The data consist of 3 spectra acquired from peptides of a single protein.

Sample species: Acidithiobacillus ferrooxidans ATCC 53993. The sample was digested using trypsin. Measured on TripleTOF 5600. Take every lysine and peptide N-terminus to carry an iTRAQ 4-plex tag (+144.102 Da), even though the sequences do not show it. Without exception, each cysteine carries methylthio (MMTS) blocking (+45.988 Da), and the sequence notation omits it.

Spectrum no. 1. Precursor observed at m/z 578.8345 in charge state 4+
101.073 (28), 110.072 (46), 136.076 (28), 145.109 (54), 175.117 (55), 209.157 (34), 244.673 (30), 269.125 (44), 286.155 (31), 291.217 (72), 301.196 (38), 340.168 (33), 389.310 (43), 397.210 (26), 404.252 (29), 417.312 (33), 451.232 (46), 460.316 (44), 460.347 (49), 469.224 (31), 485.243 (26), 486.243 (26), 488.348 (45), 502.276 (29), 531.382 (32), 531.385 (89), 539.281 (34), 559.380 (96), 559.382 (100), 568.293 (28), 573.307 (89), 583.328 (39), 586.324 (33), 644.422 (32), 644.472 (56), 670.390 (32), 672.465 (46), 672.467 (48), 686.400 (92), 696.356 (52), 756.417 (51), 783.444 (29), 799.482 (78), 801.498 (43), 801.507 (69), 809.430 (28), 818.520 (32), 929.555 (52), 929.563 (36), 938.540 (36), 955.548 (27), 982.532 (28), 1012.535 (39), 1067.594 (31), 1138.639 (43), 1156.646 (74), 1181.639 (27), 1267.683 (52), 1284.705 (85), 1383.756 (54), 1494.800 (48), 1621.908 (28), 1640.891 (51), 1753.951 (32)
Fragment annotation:
145.109: tag ion
175.117: y1
209.157: b1 2+
244.673: b2 2+
286.155: y2-NH3
389.310: a1
417.312: b1
460.347: a2
485.243: y4-NH3
488.348: b2
502.276: y4
531.385: a3
559.380: b3
573.307: y5
644.472: a4
672.465: b4
686.400: y6
756.417: y13 2+
799.482: y7
801.507: b5
929.563: b6
938.540: y8-NH3
1067.594: y9-NH3
1138.639: y10-NH3
1267.683: y11-NH3
1284.705: y11
1383.756: y12
1494.800: y13-NH3
1640.891: y14
1753.951: y15
Call: KAALEQVEAERLLAAQQR [almost certain]

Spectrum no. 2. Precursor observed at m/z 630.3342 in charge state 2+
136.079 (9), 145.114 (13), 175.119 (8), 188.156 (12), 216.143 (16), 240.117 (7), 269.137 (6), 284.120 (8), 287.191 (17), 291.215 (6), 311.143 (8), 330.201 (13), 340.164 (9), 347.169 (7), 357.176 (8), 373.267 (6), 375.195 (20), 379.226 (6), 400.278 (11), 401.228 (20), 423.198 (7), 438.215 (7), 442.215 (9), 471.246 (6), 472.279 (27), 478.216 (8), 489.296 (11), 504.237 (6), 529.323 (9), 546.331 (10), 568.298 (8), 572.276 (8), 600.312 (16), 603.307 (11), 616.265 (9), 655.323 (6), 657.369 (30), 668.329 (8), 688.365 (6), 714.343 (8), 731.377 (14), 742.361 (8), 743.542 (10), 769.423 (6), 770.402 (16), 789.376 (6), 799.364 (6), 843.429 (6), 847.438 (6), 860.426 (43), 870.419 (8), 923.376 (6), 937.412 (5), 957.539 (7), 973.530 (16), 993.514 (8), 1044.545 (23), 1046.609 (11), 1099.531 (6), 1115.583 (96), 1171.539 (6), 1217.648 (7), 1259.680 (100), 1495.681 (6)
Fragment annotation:
175.119: y1
216.143: b1
357.176: y6-H2O 2+
375.195: y3
504.237: y4
603.307: y5
657.369: b5
714.343: y6-NH3
731.377: y6
860.426: y7
1044.545: y9
Call: AALEQVEAER [almost certain]

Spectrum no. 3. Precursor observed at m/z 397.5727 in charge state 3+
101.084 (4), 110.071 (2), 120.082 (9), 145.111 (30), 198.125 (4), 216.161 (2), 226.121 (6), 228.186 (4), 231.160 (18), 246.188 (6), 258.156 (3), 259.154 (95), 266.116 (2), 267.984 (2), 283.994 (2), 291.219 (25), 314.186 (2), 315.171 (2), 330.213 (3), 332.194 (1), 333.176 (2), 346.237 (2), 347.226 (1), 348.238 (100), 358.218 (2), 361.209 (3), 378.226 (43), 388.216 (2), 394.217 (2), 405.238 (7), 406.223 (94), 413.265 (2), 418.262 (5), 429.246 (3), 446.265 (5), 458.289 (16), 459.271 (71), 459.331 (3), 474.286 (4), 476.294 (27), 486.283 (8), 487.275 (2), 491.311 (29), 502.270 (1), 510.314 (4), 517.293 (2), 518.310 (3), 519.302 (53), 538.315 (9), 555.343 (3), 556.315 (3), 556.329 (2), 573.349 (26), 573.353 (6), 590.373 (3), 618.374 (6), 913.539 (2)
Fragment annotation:
120.082: immonium F
145.111: tag ion
198.125: int PQ-CO
226.121: int PQ
231.160: a1
259.154: b1
291.219: y1
348.238: y2
378.226: a2
388.216: b2-H2O
406.223: b2
458.289: y3-H2O
459.271: y3-NH3
476.294: y3
491.311: a3
519.302: b3
555.343: y4-H2O
556.315: y4-NH3
573.349: y4
618.374: b4
Call: NFLVPQGK [almost certain]

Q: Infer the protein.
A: Large ribosomal subunit protein bL9 (rplI, B5EP97).

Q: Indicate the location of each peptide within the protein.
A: NFLVPQGK (28-35), KAALEQVEAERLLAAQQR (51-68), AALEQVEAER (52-61).

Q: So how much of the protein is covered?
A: They account for 26 of the protein's 148 residues (18%).